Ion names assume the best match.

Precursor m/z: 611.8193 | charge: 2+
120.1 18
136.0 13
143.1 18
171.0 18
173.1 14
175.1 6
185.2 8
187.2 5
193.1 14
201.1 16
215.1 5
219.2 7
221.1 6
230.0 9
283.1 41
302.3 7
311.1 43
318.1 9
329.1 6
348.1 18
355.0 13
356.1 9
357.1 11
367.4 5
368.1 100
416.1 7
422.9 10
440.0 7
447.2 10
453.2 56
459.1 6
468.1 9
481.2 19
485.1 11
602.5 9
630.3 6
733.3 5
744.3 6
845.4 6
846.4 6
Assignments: {"120.1": "immonium F", "173.1": "a2", "175.1": "y2-H2O", "193.1": "y2", "201.1": "b2", "348.1": "b3", "447.2": "b4"}
Peptide call: SLFVVGVDNVSS, probability 60%

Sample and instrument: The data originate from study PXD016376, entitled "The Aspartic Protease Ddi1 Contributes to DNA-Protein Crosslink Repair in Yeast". In terms of species, the sample is from Saccharomyces cerevisiae. Sample details: material: chromatin fraction. The protein sample was treated with trypsin for digestion. Instrument: Orbitrap Fusion (fragmentation by HCD). MS2 resolution: low (0.5 m/z tolerance).